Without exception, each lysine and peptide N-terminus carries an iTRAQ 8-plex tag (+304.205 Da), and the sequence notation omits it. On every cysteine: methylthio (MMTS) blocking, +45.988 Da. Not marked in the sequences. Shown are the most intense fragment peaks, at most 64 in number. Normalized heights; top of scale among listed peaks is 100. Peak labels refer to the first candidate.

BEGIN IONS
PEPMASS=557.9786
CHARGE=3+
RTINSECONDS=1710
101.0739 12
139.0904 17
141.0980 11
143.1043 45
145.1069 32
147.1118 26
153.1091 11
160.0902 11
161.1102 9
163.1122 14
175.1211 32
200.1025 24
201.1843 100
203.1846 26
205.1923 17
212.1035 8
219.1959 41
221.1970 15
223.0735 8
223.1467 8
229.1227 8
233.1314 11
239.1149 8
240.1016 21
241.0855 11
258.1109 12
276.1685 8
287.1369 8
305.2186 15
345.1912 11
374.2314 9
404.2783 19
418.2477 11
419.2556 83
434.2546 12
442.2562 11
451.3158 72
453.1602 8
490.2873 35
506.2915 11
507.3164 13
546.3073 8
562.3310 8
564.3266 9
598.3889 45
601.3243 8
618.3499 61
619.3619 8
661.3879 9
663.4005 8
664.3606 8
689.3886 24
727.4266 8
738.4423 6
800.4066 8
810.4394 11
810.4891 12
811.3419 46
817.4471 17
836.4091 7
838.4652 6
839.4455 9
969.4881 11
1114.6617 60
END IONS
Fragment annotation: 419.2556: b1; 451.3158: y1; 490.2873: b2; 598.3889: y2; 601.3243: b3-NH3; 618.3499: b3; 661.3879: a4; 689.3886: b4; 727.4266: y3; 817.4471: b5; 838.4652: y4-NH3
Ranking:
  NAQAQQEFK [confident]
PTMs: only the fixed ones
Calculated monoisotopic mass: 1670.9201 Da
Share of listed intensity explained: 29%
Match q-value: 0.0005
Species: Homo sapiens
Neutral mass: 1670.914 Da
Order not shown by the fragments: none

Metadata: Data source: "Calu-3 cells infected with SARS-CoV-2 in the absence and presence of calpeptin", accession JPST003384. Origin (species): Homo sapiens. The sample: strain: Calu-3; material: cells. Digestion enzyme: trypsin. These spectra were measured on TripleTOF 5600.